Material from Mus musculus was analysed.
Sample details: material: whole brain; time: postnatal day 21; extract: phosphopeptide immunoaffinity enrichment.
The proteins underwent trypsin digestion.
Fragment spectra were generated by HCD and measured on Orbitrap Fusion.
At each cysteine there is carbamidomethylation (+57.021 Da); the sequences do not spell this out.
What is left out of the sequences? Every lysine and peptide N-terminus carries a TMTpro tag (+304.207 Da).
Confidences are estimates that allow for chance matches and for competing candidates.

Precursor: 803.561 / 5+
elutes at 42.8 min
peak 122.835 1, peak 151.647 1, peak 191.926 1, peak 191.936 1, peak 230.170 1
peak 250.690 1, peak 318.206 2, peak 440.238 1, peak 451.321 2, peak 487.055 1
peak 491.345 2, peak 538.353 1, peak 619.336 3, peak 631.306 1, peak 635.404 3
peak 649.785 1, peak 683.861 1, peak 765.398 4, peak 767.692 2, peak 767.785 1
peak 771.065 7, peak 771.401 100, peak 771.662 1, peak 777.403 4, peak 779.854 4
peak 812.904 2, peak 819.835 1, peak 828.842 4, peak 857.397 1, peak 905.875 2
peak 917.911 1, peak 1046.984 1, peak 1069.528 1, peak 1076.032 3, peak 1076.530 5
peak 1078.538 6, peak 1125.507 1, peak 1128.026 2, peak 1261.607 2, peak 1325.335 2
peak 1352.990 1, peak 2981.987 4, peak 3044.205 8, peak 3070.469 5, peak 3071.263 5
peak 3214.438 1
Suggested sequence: RPS[Phospho]AEDEEGEGDPGLGTVEEDQAPQDSGSLHHQR
Reliability: tentative
Precursor neutral mass: 4012.769 Da
Peak assignments: 440.238 y3 +HQR | 1261.607 y11 | 631.306 y11²⁺ | 649.785 b8²⁺ | 828.842 b12²⁺ | 905.875 b14²⁺ +PG | 779.854 b12-H3PO4²⁺ | 819.835 b12-H2O²⁺